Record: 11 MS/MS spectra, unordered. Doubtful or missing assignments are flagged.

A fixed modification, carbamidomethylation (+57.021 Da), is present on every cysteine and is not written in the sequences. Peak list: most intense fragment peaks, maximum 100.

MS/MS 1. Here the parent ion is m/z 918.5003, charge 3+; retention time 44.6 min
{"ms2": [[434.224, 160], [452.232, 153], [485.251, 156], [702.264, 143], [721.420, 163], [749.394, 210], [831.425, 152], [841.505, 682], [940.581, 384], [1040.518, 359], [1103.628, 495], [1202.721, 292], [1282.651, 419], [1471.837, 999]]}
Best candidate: NHSIPSIYGALEPTAVYVPIEEILK
Confidence in the match: good, 90%
Theoretical neutral mass: 2752.4687 Da
Matched intensity: 87%
Order not fixed by the main ion series: N1-I4, P5-I7, Y8-G9, L11-E12, P13-A15, P19-K25
Explained peaks:
452.232 b4
485.251 b9++
749.394 b7
841.505 y7
940.581 y8
1040.518 b10
1103.628 y9
1202.721 y10
1282.651 b12
1471.837 y13

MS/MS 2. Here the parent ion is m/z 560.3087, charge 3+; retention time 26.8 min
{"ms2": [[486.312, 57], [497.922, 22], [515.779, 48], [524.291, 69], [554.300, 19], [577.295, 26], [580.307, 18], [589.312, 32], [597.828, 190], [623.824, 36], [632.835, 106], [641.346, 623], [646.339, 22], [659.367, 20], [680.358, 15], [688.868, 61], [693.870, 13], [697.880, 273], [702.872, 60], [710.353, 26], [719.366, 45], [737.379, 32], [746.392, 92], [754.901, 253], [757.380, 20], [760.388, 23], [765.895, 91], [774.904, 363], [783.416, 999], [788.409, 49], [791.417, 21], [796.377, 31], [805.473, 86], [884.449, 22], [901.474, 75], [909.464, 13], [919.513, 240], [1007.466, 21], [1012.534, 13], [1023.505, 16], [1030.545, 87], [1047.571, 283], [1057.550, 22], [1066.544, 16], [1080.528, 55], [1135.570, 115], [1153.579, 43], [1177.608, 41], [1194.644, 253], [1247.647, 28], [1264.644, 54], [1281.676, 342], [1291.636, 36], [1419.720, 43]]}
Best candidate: IGNLSFQNYRPNKK
Confidence in the match: firm, 99%
Theoretical neutral mass: 1677.8951 Da
Matched intensity: 81%
Order not fixed by the main ion series: Y9-R10, P11-K14
Explained peaks:
486.312 y4
515.779 y8-NH3++
524.291 y8++
554.300 p-H2O+++
589.312 y9-NH3++
597.828 y9++
632.835 y10-NH3++
641.346 y10++
688.868 y11-H2O++
697.880 y11++
746.392 y12-NH3++
754.901 y12++
760.388 b7
774.904 y13-NH3++
783.416 y13++
805.473 y6
919.513 y7
1030.545 y8-NH3
1047.571 y8
1177.608 y9-NH3
1194.644 y9
1264.644 y10-NH3
1281.676 y10

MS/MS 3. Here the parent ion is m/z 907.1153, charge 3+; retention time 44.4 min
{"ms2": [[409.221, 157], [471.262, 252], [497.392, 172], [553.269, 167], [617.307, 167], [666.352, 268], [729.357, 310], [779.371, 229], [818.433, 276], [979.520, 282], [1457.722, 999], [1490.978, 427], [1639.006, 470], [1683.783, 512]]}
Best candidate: NTALAYLASLEDPAYM[+15.9949]ELALNEYK
Confidence in the match: good, 90%
Theoretical neutral mass: 2718.3098 Da
Matched intensity: 63%
Order not fixed by the main ion series: N1-A5, Y6-D12, P13-M16, E17-A19, N21-K24
Explained peaks:
471.262 b5
553.269 y4
617.307 b6-NH3
666.352 y5
729.357 y12++
979.520 y8
1457.722 y12
1683.783 y14-H2O

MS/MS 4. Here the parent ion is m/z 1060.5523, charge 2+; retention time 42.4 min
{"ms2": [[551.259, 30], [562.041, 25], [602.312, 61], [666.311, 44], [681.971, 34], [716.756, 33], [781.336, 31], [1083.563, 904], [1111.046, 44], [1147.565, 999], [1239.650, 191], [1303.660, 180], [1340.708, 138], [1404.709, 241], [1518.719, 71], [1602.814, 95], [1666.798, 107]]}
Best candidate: VLLQDFTGVPAVVDLACM[+15.9949]R
Confidence in the match: good, 90%
Theoretical neutral mass: 2119.0806 Da
Matched intensity: 93%
Order not fixed by the main ion series: V1-Q4, D5-F6, G8-V9, P10-V13, L15-R19
Explained peaks:
602.312 y5-CH4SO
666.311 y5
781.336 y6
1083.563 y10-CH4SO
1147.565 y10
1239.650 y12-CH4SO
1303.660 y12
1340.708 y13-CH4SO
1404.709 y13
1602.814 y15-CH4SO
1666.798 y15

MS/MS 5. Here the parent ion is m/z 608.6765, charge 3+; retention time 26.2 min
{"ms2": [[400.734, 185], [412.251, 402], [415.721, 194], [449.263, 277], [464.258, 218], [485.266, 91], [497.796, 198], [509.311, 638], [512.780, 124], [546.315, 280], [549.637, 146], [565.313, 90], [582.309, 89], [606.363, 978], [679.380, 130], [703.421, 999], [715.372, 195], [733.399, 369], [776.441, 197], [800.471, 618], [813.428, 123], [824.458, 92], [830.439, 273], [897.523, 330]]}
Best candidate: TFIEKNPPPPPPPPPAK
Confidence in the match: firm, 99%
Theoretical neutral mass: 1822.9982 Da
Matched intensity: 88%
Order not fixed by the main ion series: T1-N6, P14-K17
Explained peaks:
400.734 y8++
412.251 y4
415.721 b7++
449.263 y9++
464.258 b8++
497.796 y10++
509.311 y5
512.780 b9++
546.315 y11++
606.363 y6
703.421 y7
715.372 b6-H2O
733.399 b6
800.471 y8
813.428 b7-NH3
830.439 b7
897.523 y9

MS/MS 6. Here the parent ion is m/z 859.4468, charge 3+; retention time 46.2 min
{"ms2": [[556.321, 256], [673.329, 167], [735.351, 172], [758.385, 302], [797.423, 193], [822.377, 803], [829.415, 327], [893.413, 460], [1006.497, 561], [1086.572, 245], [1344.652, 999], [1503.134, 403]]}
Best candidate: IESIDSLTNLEEIILASDGAM[+15.9949]VAR
Confidence in the match: good, 90%
Theoretical neutral mass: 2575.3051 Da
Matched intensity: 84%
Order not fixed by the main ion series: I1-L7, T8-L10, D18-R24
Explained peaks:
556.321 y6-CH4SO
735.351 y7
758.385 b7
822.377 y8
829.415 y9-CH4SO
893.413 y9
1006.497 y10
1086.572 b10
1344.652 b12

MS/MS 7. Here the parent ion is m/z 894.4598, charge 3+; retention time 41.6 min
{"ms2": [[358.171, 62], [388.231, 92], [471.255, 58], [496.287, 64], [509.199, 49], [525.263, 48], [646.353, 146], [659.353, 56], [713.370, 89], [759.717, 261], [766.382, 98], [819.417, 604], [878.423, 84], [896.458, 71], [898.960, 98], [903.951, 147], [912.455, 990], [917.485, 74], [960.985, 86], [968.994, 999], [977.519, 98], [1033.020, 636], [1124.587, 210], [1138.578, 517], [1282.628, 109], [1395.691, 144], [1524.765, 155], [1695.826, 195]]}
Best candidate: NKPGVYTKVCNYVNWIQQTIAAN
Confidence in the match: good, 90%
Theoretical neutral mass: 2680.3432 Da
Matched intensity: 69%
Order not fixed by the main ion series: N1-V5, T7-N14, Q18-N23
Explained peaks:
358.171 QQT internal
471.255 y5-H2O
496.287 b5
646.353 PGVYTK internal
659.353 b6
819.417 b14++
903.951 b15-NH3++
912.455 b15++
968.994 b16++
1033.020 b17++
1138.578 b19-H2O++

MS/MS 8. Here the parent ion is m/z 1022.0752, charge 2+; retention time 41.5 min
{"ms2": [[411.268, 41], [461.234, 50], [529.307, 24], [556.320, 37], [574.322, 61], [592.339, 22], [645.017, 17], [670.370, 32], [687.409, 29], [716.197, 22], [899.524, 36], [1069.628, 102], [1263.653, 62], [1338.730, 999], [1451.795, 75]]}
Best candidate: YTITLLPGDGIGPEVVSIAK
Confidence in the match: tentative, 60%
Explained peaks:
574.322 b5-H2O
592.339 b5
687.409 b6-H2O
899.524 y9
1069.628 y11
1338.730 y14

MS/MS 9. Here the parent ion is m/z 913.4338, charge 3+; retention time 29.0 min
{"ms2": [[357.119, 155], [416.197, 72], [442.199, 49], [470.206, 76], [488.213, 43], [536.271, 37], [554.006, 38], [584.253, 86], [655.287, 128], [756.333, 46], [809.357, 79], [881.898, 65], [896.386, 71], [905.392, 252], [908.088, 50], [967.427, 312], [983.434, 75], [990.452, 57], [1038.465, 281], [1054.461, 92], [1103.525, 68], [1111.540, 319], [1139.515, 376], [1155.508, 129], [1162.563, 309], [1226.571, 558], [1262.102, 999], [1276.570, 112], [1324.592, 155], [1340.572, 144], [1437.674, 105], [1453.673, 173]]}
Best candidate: SQAETGEIKGHYLNATAGTCEEMIK
Confidence in the match: tentative, 45%
Could also be: SQAETGEIKGHYLNATAGTCEEMLK (tentative, 45%)
Explained peaks, taking the likeliest candidate:
809.357 y6
967.427 y8
1038.465 y9
1111.540 y20++
1139.515 y10
1262.102 y23++
1324.592 y12
1437.674 y13

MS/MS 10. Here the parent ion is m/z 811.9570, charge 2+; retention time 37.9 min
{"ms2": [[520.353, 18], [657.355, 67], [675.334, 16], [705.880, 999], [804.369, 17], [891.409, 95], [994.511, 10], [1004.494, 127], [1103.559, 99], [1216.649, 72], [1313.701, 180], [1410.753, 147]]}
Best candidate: IVPPLVISEEEIER
Confidence in the match: firm, 99%
Theoretical neutral mass: 1621.8927 Da
Matched intensity: 99%
Order not fixed by the main ion series: I1-V2, E10-R14
Explained peaks:
520.353 b5
657.355 y11++
675.334 y5
705.880 y12++
804.369 y6
891.409 y7
1004.494 y8
1103.559 y9
1216.649 y10
1313.701 y11
1410.753 y12

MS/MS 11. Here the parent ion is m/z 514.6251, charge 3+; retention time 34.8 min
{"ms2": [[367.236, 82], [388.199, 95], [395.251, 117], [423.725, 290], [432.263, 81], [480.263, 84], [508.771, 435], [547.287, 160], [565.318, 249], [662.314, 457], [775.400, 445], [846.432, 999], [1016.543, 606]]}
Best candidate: EAVLIGIALDDEKR
Confidence in the match: firm, 99%
Theoretical neutral mass: 1540.8461 Da
Matched intensity: 95%
Order not fixed by the main ion series: E1-L4, E12-R14
Explained peaks:
388.199 y6++
423.725 y7++
432.263 y3
480.263 y8++
508.771 y9++
547.287 y4
565.318 y10++
662.314 y5
775.400 y6
846.432 y7
1016.543 y9

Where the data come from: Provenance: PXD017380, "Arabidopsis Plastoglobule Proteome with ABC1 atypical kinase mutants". Species: Arabidopsis thaliana. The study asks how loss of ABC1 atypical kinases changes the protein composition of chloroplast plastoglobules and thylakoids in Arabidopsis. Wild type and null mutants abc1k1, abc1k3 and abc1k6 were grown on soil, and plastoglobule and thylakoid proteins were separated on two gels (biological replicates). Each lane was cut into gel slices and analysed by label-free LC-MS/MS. Proteolysis was carried out with trypsin. Acquisition instrument: Q Exactive.